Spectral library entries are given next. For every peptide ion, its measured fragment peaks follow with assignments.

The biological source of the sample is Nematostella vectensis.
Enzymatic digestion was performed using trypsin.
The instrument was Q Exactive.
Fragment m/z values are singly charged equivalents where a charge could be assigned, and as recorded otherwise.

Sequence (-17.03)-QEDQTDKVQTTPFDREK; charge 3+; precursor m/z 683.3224
> 147.11:3 y1
> 155.08:4
> 175.12:4
> 185.09:5
> 195.08:3
> 200.14:3
> 201.12:6
> 212.10:4
> 213.09:3 a2
> 216.10:8 internal DQ-CO
> 233.09:4
> 241.08:3 b2
> 244.09:5 internal DQ
> 261.09:4
> 304.16:3
> 307.14:3
> 356.11:6 b3
> 373.14:3 internal EDQ
> 375.13:9
> 432.26:6 y3
> 446.73:4 y7^2
> 470.21:3
> 484.17:3 b4
> 547.28:4 y4
> 578.76:3 b10^2
> 585.21:5 b5
> 619.28:4
> 663.31:7
> 677.32:3 p-H2O^3
> 677.64:3 p-NH3^3
> 679.00:3
> 694.35:7 y5
> 700.24:5 b6
> 748.32:8
> 773.39:3 y6-H2O
> 774.39:4
> 791.40:100 y6
> 825.91:4
> 827.35:3
> 828.34:3 b7
> 834.41:4
> 879.36:16
> 892.46:6 y7
> 927.40:15 b8
> 992.45:3
> 993.50:11 y8
> 1037.44:5 b9-H2O
> 1055.46:4 b9
> 1106.49:6
> 1122.61:4
> 1138.49:9 b10-H2O
> 1150.52:4
> 1239.54:8 b11-H2O
> 1463.74:5 y12
> 1491.76:8
> 1564.79:10 y13
> 1765.84:6
> 1819.90:3
> 1878.92:9
> 1985.92:2
> 2007.01:8
> 2011.93:5
> 2033.00:18
> 2047.94:26 p
P(correct): 99%

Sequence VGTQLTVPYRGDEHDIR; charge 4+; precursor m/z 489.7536
> 141.07:6 internal GT-H2O
> 157.10:5 b2
> 158.09:4 y1-NH3
> 159.08:2 internal GT
> 159.09:4
> 173.13:7 internal TV-CO
> 175.12:9 y1
> 187.14:3 internal LT-CO
> 195.08:2
> 196.14:2
> 197.13:4 internal VP
> 201.12:2 internal TV
> 212.10:3 internal TQ-H2O
> 214.15:2
> 215.14:3 internal LT
> 230.11:5 internal TQ
> 231.11:2
> 244.09:2
> 257.16:2
> 269.12:8 internal GTQ-H2O
> 271.17:3 y2-NH3
> 287.13:2 internal GTQ
> 288.20:63 y2
> 325.19:2
> 368.19:2 b4-H2O
> 403.23:5 y3
> 414.19:2
> 452.90:2 y11^3
> 530.34:2
> 540.29:6 y4
> 582.33:2
> 589.27:6 internal PYRGD
> 601.26:7
> 651.32:9 y5-H2O
> 660.33:5
> 669.33:8 y5
> 687.41:3
> 718.32:3 internal PYRGDE
> 730.35:5
> 730.46:3
> 789.39:4
> 827.35:2
> 841.41:5
> 841.92:4
> 847.43:2
> 916.54:4
> 935.50:6
> 970.40:25
> 1027.57:2
> 1069.46:3
> 1142.63:2
> 1170.52:10
> 1240.57:7 y10-NH3
> 1257.60:100 y10
> 1283.60:4
> 1356.66:19 y11
> 1393.64:3
> 1457.71:38 y12
> 1570.79:27 y13
> 1680.84:11 y14-H2O
> 1698.85:7 y14
> 1721.82:5
> 1821.89:3
> 1838.91:12 y16-H2O
P(correct): 99%

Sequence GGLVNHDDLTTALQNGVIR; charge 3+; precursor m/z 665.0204
> 147.11:12
> 157.13:7 internal AL-CO
> 167.08:6
> 169.13:4
> 173.09:8 internal TA
> 175.12:23 y1
> 183.11:7
> 185.09:8
> 185.13:4 internal AL
> 187.14:13 internal LT-CO
> 199.11:4
> 201.12:18 internal DL-CO
> 215.14:9 internal LT
> 223.11:9
> 227.10:9
> 228.13:4 b3
> 229.12:9 internal DL
> 237.12:16
> 249.16:4
> 286.18:17 internal TAL
> 288.20:12 y2
> 334.69:4
> 373.21:26
> 444.25:4
> 444.30:28 y4
> 445.25:11
> 495.26:6
> 496.74:6
> 552.33:4
> 558.34:72 y5
> 579.79:6
> 580.30:8
> 608.39:7
> 668.38:7
> 669.37:32 y6-NH3
> 681.28:4
> 686.39:100 y6
> 693.37:7
> 702.38:4
> 782.45:4 y7-NH3
> 799.48:73 y7
> 808.35:24 b8
> 870.52:22 y8
> 871.51:8
> 882.49:4
> 893.45:15 a9
> 921.44:27 b9
> 929.52:7
> 971.57:24 y9
> 1004.49:11 b10-H2O
> 1022.49:8 b10
> 1069.51:4
> 1083.47:7
> 1087.52:33
> 1105.53:25 b11-H2O
> 1130.56:22
> 1176.57:17 b12-H2O
> 1194.58:18 b12
> 1230.54:12
> 1307.67:4 b13
> 1312.67:8
> 1519.75:24
> 1618.82:10
> 1715.87:49
P(correct): 99%

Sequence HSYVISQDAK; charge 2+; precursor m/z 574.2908
> 83.06:3
> 84.05:5 Q-NH3 immonium
> 84.08:19 K-NH3 immonium
> 86.10:8 L/I immonium
> 93.05:1
> 101.07:1 Q immonium
> 101.11:1 K immonium
> 102.06:7
> 110.07:100 H immonium
> 129.10:30 y1-H2O
> 130.09:10 y1-NH3
> 136.08:8 Y immonium
> 138.07:6
> 140.05:1
> 147.11:19 y1
> 152.08:1
> 156.08:3
> 179.09:3
> 180.08:4
> 187.14:2
> 195.09:2
> 197.10:8 a2
> 197.13:1
> 200.14:4 y2-H2O
> 201.12:2 y2-NH3
> 207.09:1 b2-H2O
> 215.14:1
> 216.10:1 internal SQ
> 218.15:31 y2
> 225.10:40 b2
> 225.12:1
> 251.10:1 internal SY
> 263.14:1 internal YV
> 314.10:3
> 331.13:5 internal SQD
> 333.18:5 y3
> 340.14:6
> 350.17:4 internal SYV
> 370.15:2 b3-H2O
> 388.16:7 b3
> 444.21:3 y4-NH3
> 459.23:2 a4
> 461.23:3 y4
> 463.25:1 internal SYVI
> 469.22:1 b4-H2O
> 487.23:11 b4
> 548.27:12 y5
> 572.32:1 a5
> 582.30:3 b5-H2O
> 600.31:7 b5
> 661.35:12 y6
> 687.35:1 b6
> 760.42:10 y7
> 768.40:1
> 769.41:3
> 912.42:6 b8-H2O
> 923.48:21 y8
> 930.43:8 b8
> 1001.46:3 b9
> 1010.51:27 y9
> 1020.49:4
> 1021.51:2
> 1129.56:54
> 1147.57:61 p
P(correct): 99%

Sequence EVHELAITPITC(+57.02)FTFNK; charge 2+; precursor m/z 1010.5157
> 175.12:3
> 244.13:3 y2-NH3
> 249.10:3 internal HE-H2O
> 251.10:7
> 260.11:2
> 261.16:12 y2
> 267.11:23 internal HE
> 311.17:3
> 348.17:25 b3-H2O
> 362.18:8 internal HEL-H2O
> 364.19:6
> 366.18:56 b3
> 380.19:3 internal HEL
> 394.17:3
> 408.22:7 y3
> 409.15:2 internal TC(+57.02)F
> 410.24:2
> 449.21:7
> 451.23:8 internal HELA
> 467.22:8 a4
> 477.21:29 b4-H2O
> 495.22:73 b4
> 503.27:9
> 509.27:10 y4
> 562.30:2
> 564.31:6
> 580.31:4 a5
> 590.29:20 b5-H2O
> 608.31:55 b5
> 651.35:6 a6
> 656.34:10 y5
> 661.33:28 b6-H2O
> 679.34:79 b6
> 702.33:6
> 704.44:3
> 720.34:3 internal PITC(+57.02)FT
> 764.42:2
> 774.41:5 b7-H2O
> 792.42:39 b7
> 803.38:3
> 816.37:13 y6
> 849.42:5
> 853.38:2
> 875.46:16 b8-H2O
> 893.47:23 b8
> 897.47:3
> 917.41:18 y7
> 1002.50:3
> 1103.61:3 b10
> 1110.54:5 y9-NH3
> 1127.56:100 y9
> 1178.57:3
> 1228.61:82 y10
> 1252.59:7
> 1341.69:51 y11
> 1365.68:6
> 1412.72:61 y12
> 1525.80:22 y13
> 1654.86:19 y14
> 1656.82:2
> 1791.91:20 y15
> 1818.93:27
> 1984.01:8
> 2002.01:14
P(correct): 99%